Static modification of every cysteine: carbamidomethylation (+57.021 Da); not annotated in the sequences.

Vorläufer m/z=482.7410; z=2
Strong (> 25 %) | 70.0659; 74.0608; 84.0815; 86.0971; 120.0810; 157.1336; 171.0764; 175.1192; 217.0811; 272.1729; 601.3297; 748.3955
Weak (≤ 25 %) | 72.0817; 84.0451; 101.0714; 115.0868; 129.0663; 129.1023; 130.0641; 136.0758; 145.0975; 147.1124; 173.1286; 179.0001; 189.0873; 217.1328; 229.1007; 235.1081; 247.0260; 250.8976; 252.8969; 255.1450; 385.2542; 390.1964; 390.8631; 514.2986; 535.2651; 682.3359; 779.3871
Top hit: TDFSELPR - 0.99
Mods: none
Chemical formula: C42H65N11O15
Calculated mass: 963.4662 Da
Error: +1.3 ppm
Matched intensity: 63%
Bond coverage: 6 of 7
Peak assignments:
70.07	Imm-P
74.06	a(1)
84.05	Imm-E-H2O
86.10	Imm-L/I
120.08	Imm-F
175.12	y(1)
189.09	a(2)
217.08	b(2)
235.11	int FS
255.15	y(2)-NH3
272.17	y(2)
385.25	y(3)
514.30	y(4)
601.33	y(5)
748.40	y(6)

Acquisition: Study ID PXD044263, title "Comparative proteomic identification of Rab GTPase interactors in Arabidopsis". The sample comes from Arabidopsis thaliana. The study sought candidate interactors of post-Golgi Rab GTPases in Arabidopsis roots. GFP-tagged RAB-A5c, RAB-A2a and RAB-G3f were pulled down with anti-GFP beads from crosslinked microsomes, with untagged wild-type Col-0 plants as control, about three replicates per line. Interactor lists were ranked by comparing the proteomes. Digest: trypsin. For these measurements the instrument was Q Exactive.